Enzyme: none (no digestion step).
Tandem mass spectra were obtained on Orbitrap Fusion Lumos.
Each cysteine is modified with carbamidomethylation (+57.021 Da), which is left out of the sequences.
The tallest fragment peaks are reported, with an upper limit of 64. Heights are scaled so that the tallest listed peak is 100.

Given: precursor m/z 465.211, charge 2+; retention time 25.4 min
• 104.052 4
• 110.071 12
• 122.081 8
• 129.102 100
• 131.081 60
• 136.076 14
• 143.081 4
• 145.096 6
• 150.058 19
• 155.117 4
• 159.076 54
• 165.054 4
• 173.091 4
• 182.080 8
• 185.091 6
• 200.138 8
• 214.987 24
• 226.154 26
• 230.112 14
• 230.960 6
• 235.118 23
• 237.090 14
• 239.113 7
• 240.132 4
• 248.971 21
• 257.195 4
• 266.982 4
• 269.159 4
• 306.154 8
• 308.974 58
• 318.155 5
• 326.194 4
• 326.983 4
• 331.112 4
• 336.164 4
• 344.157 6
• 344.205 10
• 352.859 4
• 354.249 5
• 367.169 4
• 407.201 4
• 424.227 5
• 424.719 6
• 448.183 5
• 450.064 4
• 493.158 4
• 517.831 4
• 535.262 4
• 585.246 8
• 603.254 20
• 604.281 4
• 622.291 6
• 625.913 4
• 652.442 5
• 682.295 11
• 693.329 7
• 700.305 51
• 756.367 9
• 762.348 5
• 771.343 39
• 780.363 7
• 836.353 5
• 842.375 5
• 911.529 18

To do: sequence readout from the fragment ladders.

With m/z 465.211 and charge 2+, the precursor has a neutral mass of 928.407 Da.

Reading the y ions from the C-terminus, with water plus a proton (19.018) as the start:
y1 150.058: +131.040 = M
y2 237.090: +87.032 = S
y? 603.254: +366.164 = residues left unassigned
y? 700.305: +97.051 = P
y? 771.343: +71.038 = A
y? 842.375: +71.032 = A
Subtracting the last y ion from MH+: 87.04 = S

The b series is read from the N-terminus and starts from a proton (1.007):
b2 159.076: +158.069 = a gap that fits A + S, or G + T (order open)
b3 230.112: +71.036 = A
b? 693.329: +463.217 = residues left unassigned
b? 780.363: +87.034 = S
The whole peptide (MH+ - H2O) lies 131.04 above the last b ion, matching M

Reading, N- to C-terminus: SAAP<gap 366.164>SM (unresolved stretches are given as masses).

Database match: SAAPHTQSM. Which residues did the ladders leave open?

HTQ accounts for the 366.164 gap (calc. 366.165).
Total: 928.407 Da calculated, 928.407 Da from the precursor.

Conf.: 0.99
Fragment matches: 150.06 -> y1; 237.09 -> y2; 603.25 -> y5; 700.31 -> y6; 771.34 -> y7; 842.38 -> y8; 159.08 -> b2; 230.11 -> b3; 693.33 -> b7; 780.36 -> b8; 448.18 -> y4-H2O; 585.25 -> y5-H2O; 682.30 -> y6-H2O; 762.35 -> b8-H2O; 131.08 -> a2; 143.08 -> int AA; 235.12 -> int PH; 239.11 -> int HT; 240.13 -> int AAP; 306.15 -> int APH; 318.16 -> int PHT-H2O; 336.16 -> int PHT; 367.17 -> int HTQ; 407.20 -> int APHT; 104.05 -> imm. M; 110.07 -> imm. H